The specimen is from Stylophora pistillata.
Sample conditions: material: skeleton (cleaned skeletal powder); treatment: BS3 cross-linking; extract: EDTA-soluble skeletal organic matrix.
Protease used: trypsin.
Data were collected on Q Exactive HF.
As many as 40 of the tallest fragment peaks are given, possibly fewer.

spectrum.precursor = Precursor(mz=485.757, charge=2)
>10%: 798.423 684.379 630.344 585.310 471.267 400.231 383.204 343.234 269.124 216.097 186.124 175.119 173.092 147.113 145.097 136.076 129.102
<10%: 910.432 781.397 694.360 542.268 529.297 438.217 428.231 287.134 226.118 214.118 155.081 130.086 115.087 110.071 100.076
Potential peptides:
#1 ATNVNAPQR | 0.99
Modified residues: none
Elemental formula: C39H67N15O14
Theoretical neutral mass: 969.4992 Da
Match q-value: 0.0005
Protein's organism: Stylophora pistillata
Neutral mass: 969.499 Da
Ion assignments: a2 (145.097), b2-18 (155.081), b2 (173.092), y1 (175.119), NV-28 internal (186.124), NV internal (214.118), TN internal (216.097), PQ internal (226.118), b3-18 (269.124), b3 (287.134), y3-17 (383.204), y3 (400.231), y4 (471.267), y5 (585.310), y6 (684.379), y7-17 (781.397), y7 (798.423)